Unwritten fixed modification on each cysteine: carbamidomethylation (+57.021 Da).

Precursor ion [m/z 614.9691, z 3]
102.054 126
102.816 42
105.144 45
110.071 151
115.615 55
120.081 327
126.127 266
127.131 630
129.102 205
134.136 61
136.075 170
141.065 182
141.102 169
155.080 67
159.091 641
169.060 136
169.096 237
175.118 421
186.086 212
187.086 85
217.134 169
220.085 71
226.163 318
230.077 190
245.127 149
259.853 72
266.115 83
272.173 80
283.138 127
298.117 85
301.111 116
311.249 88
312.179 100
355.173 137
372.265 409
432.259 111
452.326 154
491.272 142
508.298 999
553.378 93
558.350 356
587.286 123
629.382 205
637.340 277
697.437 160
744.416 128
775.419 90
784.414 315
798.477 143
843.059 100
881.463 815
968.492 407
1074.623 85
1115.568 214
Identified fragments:
102.05  E immonium
110.07  H immonium
120.08  F immonium
141.10  internal-PA-CO
159.09  W immonium
169.06  b2-NH3
169.10  internal-PA
175.12  y1
186.09  b2
217.13  internal-PF-CO
245.13  internal-PF
266.12  b3-NH3
283.14  b3
312.18  y2
355.17  internal-PAW
491.27  y4-NH3
508.30  y4
637.34  y5
784.41  y6
881.46  y7
968.49  y8
1115.57  y9
Best hit: ANPAWSTFSPFEPVHR
ID confidence: firm
Close rivals: none in contention
Calculated mass: 1841.8849 Da; Share of listed intensity explained: 56%; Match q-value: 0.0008; Protein match: FAD-dependent oxidoreductase (KCV87_04040, A0A1U9Y7R3); Protein positions: 405-420; Taxon: Actinosynnema pretiosum; Neutral mass: 1841.885 Da

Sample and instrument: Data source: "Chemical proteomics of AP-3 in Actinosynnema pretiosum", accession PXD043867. Species sampled: Actinosynnema pretiosum. Sample details: strain: ATCC 31280; material: mycelium cell lysate; genotype: wild type; extract: photoaffinity probe pull-down, streptavidin enrichment; tmt mix: dead-YNE control probe (126) and QG-YNE AP-3 probe (127). The proteins were cleaved with trypsin. Instrument and fragmentation method: Orbitrap Fusion Lumos, HCD.